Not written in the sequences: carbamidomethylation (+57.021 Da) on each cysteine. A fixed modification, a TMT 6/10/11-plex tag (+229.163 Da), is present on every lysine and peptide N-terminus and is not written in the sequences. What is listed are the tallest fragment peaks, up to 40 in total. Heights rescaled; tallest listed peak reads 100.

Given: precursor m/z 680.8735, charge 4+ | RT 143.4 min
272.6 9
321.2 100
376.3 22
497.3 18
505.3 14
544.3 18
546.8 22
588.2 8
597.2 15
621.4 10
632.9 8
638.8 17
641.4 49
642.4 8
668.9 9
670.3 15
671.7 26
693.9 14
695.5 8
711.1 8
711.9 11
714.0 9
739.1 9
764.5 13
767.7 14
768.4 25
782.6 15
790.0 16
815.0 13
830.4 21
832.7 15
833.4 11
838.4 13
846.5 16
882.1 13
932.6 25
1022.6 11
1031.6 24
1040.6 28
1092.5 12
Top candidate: SDIDAVYVTTNGIIATSEPPAK, high, 90%
Modified residues: only the fixed ones
Chemical formula: C115[13C]8H200N26[15N]2O40
Precursor mass error: -1.4 ppm
Intensity explained: 53%
Cleavages seen: 11 of 21
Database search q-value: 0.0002
Protein match: Nidogen-1 (NID1, P14543)
Measured neutral mass: 2719.465 Da
Ions assigned: y3^2 272.6; y4^2 321.2; y1 376.3; y3 544.3; y4 641.4; y4 M+1 642.4; b11-18^2 695.5; y12^2 714.0; y13^2 764.5; b13^2 790.0; y14^2 815.0; b6 830.4; b14^2 846.5; b15^2 882.1; b16^2 932.6; b18^2 1040.6; b8 1092.5

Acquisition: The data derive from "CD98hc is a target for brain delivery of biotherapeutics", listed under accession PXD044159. Material from Homo sapiens was analysed. The enzyme used for digestion was trypsin. Acquisition: CID on Orbitrap Fusion. Expect fragment mass errors of up to 0.5 m/z.